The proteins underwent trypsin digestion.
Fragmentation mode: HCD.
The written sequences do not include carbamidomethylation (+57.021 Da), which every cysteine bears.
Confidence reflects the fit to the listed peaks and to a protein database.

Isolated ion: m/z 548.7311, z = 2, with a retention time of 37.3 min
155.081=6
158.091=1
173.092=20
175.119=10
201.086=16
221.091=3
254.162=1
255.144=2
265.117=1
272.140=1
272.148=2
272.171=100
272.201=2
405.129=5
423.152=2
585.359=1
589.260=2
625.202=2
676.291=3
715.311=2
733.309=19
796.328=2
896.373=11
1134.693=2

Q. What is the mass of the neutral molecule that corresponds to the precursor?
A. Take the m/z, subtract 1.00728, multiply what remains by 2, and you get 1095.448 Da.

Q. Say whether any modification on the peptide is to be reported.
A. Negative.

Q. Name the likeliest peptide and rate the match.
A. AEYGSDSDPR, near certain

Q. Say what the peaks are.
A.
158.091  y1-NH3
173.092  a2
175.119  y1
201.086  b2
221.091  int. YG
254.162  y2-H2O
255.144  y2-NH3
272.171  y2
423.152  int. YGSD
589.260  y5
676.291  y6
733.309  y7
896.373  y8